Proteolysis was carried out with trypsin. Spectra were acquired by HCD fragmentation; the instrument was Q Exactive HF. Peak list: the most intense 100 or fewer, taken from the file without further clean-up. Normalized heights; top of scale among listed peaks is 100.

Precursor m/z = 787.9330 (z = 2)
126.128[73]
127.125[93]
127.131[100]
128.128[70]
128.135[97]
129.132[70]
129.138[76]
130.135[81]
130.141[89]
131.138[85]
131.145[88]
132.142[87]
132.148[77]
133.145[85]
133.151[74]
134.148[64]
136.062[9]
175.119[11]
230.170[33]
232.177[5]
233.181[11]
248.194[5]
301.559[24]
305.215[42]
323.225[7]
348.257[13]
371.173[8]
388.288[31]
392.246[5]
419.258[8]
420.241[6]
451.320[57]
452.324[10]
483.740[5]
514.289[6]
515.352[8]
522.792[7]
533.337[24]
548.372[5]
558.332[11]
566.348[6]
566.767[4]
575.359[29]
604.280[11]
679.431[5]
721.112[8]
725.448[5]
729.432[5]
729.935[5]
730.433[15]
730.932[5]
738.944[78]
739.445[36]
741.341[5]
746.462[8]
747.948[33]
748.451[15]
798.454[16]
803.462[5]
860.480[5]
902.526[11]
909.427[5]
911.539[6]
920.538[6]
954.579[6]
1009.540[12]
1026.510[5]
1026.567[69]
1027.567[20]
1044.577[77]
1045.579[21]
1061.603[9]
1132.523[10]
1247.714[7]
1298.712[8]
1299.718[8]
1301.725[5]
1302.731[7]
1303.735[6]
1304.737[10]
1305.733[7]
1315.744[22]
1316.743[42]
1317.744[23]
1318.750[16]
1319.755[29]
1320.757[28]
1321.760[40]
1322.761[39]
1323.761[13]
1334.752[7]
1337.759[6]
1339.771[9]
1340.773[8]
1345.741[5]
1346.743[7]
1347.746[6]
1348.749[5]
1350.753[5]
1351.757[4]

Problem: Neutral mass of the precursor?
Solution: 1573.851 Da, found by subtracting 1.00728 from the m/z and multiplying the difference by 2.

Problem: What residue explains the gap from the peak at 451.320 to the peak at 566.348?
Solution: gap=115.028; residue=aspartate (D); residue mass=115.027

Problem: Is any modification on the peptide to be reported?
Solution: Reportable modification: yes; a TMTpro tag on the N-terminus, phosphorylation on S5 and a TMTpro tag on K8.

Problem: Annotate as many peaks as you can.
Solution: reporter 127.131, reporter 128.135, reporter 127.125, reporter 130.141, reporter 131.145, reporter 132.142, reporter 131.138, reporter 133.145, reporter 130.135, precursor-H3PO4++ 738.944, reporter 132.148, reporter 129.138, reporter 133.151, reporter 126.128, reporter 128.128, reporter 129.132, b7-H3PO4 1026.567, reporter 134.148, y1 451.320, whole tag 305.215, precursor-H3PO4++ isotope 739.445, b2 575.359, b7-H3PO4 isotope 1027.567, b5-H3PO4 798.454, y6-H3PO4 902.526, b2-NH3 558.332, y1 isotope 452.324, b1 419.258, b6-H3PO4 911.539, y2 566.348, y3 679.431, b4 729.432

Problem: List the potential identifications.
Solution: [TMTpro]-NRPGS[Phospho]LDK[TMTpro] [99%]

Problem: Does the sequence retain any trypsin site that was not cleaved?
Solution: The peptide contains none.